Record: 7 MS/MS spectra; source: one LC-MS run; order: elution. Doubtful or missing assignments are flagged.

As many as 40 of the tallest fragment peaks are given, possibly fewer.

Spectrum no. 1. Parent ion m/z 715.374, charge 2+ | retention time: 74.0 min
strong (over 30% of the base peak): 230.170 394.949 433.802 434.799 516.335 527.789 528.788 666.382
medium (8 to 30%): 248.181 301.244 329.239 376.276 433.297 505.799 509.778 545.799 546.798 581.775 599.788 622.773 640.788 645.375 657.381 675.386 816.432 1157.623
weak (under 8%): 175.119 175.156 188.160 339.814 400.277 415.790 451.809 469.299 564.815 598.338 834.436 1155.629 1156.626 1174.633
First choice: (+229.16)-VASEAET(+79.97)GK(+229.16) (confidence 98%)
Modifications: a TMT 6/10/11-plex tag on the N-terminus, phosphorylation on T7 and a TMT 6/10/11-plex tag on K9
Elemental formula: C52[13C]8H103N12[15N]2O23P
Matched intensity: 36%
Neutral mass: 1428.733 Da
Fragment assignments: cleaved tag at 230.170, a1 at 301.244, b1 at 329.239, y1 at 376.276, b2 at 400.277, y2 at 433.297, b3-H2O at 469.299, y3-H3PO4 at 516.335, b4-H2O at 598.338, y4-H3PO4 at 645.375, p-H3PO4^2 at 666.382, b6 at 816.432

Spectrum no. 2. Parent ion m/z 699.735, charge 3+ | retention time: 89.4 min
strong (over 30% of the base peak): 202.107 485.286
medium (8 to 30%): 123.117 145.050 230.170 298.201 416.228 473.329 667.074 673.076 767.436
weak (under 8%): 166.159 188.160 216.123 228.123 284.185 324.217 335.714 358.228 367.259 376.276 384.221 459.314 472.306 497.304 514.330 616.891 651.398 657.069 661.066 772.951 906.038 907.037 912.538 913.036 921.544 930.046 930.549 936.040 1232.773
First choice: (+229.16)-QRPSS(+79.97)PFASK(+229.16)PK(+229.16) (confidence 95%)
Modifications: a TMT 6/10/11-plex tag on the N-terminus, phosphorylation on S5, a TMT 6/10/11-plex tag on K10 and a TMT 6/10/11-plex tag on K12
Elemental formula: C83[13C]12H157N21[15N]3O26P
Matched intensity: 27%
Neutral mass: 2096.183 Da
Fragment assignments: cleaved tag at 230.170, b1 at 358.228, y1 at 376.276, b5-H3PO4^2 at 384.221, y4^2 at 459.314, y2 at 473.329, b2-NH3 at 497.304, b2 at 514.330, y7^2 at 616.891, y8-H3PO4^2 at 651.398, p-H3PO4^3 at 667.074, b5-H3PO4 at 767.436, y7 at 1232.773

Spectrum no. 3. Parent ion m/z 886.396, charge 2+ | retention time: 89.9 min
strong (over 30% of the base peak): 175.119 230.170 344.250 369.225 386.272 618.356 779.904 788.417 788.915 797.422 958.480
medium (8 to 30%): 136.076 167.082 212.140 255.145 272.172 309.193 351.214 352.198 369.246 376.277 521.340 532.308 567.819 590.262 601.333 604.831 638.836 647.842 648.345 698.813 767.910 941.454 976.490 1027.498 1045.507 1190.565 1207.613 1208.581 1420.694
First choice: (+229.16)-RYS(+79.97)PPYYS(+79.97)PPR (confidence 98%)
Modifications: a TMT 6/10/11-plex tag on the N-terminus, phosphorylation on S3 and phosphorylation on S8
Elemental formula: C73[13C]4H113N18[15N]O25P2
Matched intensity: 48%
Neutral mass: 1770.777 Da
Fragment assignments: Y immonium at 136.076, y1 at 175.119, cleaved tag at 230.170, y2-NH3 at 255.145, y2 at 272.172, y3-H2O at 351.214, y3-NH3 at 352.198, y3 at 369.225, b1 at 386.272, a2 at 521.340, b2-NH3 at 532.308, b3-H3PO4 at 618.356, y8-H3PO4 at 958.480

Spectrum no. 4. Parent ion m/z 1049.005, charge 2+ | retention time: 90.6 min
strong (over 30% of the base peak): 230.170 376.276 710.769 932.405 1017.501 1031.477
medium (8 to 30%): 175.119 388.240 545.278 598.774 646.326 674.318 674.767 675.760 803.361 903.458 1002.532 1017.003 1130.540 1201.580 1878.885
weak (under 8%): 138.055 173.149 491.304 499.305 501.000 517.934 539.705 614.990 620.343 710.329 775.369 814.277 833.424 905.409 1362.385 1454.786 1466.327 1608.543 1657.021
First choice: (+229.16)-GEEEEEVVAM(+15.99)EEDK(+229.16) (confidence 99%)
Modifications: a TMT 6/10/11-plex tag on the N-terminus, oxidation on M10 and a TMT 6/10/11-plex tag on K14
Elemental formula: C81[13C]8H143N17[15N]2O36S
Matched intensity: 72%
Neutral mass: 2095.995 Da
Fragment assignments: cleaved tag at 230.170, y1 at 376.276, a2 at 388.240, y2 at 491.304, b3 at 545.278, y3 at 620.343, a4 at 646.326, b4 at 674.318, a5 at 775.369, b5 at 803.361, y6-CH4SO at 903.458, b6 at 932.405, y7-CH4SO at 1002.532, p-CH4SO^2 at 1017.003, p-CH4SO^2+i at 1017.501, b7 at 1031.477, b8 at 1130.540, b9 at 1201.580

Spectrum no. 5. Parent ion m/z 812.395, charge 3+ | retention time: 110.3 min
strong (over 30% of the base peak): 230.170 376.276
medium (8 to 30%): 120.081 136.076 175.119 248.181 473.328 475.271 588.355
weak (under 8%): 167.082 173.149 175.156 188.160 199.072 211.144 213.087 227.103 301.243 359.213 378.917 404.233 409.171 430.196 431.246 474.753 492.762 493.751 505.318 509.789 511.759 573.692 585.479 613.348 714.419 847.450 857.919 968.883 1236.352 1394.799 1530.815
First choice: (+229.16)-SSALPIETEY(+79.97)SGEAGEEK(+229.16) (confidence 40%) / (+229.16)-SSALPIETEYS(+79.97)GEAGEEK(+229.16) (confidence 25%) / (+229.16)-SSALPIET(+79.97)EYSGEAGEEK(+229.16) (confidence 20%)
Neutral mass: 2434.163 Da
Fragment assignments, assuming the first: Y immonium at 136.076, cleaved tag at 230.170, y1 at 376.276, b2 at 404.233, b3 at 475.271, y2 at 505.318, b4 at 588.355

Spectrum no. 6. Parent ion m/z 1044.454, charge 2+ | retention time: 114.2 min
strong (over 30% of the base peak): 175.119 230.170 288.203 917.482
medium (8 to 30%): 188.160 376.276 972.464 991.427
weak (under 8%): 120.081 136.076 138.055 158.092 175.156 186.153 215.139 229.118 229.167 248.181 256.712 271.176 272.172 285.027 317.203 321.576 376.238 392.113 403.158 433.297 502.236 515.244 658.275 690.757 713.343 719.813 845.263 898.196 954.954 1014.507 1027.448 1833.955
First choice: (+229.16)-SSSS(+79.97)GNYDGM(+15.99)LGFGDLR (confidence 25%) / (+229.16)-SS(+79.97)SSGNYDGM(+15.99)LGFGDLR (confidence 25%) / (+229.16)-SSS(+79.97)SGNYDGM(+15.99)LGFGDLR (confidence 20%) / (+229.16)-SSSSGNY(+79.97)DGM(+15.99)LGFGDLR (confidence 15%)
Neutral mass: 2086.893 Da
Fragment assignments, assuming the first: F immonium at 120.081, Y immonium at 136.076, y1-NH3 at 158.092, y1 at 175.119, cleaved tag at 230.170, y2-NH3 at 271.176, y2 at 288.203, b1 at 317.203, a2 at 376.238, b4 at 658.275, y9-CH4SO at 917.482

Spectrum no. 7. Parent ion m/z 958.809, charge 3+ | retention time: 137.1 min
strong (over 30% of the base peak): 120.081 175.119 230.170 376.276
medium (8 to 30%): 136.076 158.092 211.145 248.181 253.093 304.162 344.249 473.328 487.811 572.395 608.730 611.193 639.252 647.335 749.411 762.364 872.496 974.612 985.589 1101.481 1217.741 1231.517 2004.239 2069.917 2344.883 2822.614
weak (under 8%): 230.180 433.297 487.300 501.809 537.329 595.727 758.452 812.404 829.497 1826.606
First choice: (+229.16)-RIWFGIATAHDFESHDDITEER (confidence 90%)
Modifications: a TMT 6/10/11-plex tag on the N-terminus
Elemental formula: C125[13C]4H189N34[15N]O40
Matched intensity: 49%
Neutral mass: 2873.405 Da
Fragment assignments: F immonium at 120.081, y1-NH3 at 158.092, y1 at 175.119, cleaved tag at 230.170, y2 at 304.162, b6^2 at 501.809, b7^2 at 537.329, y5 at 647.335, b11^2 at 749.411, y6 at 762.364, b5-NH3 at 872.496, b6-NH3 at 985.589, y9 at 1101.481

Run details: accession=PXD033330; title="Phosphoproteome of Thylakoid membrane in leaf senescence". Organism(s): Arabidopsis thaliana. Conditions of this sample: material: leaf thylakoid membrane; extract: phosphopeptides (Fe3+-NTA IMAC enrichment); fraction: 03. Digest: trypsin. The measurements were made on Q Exactive.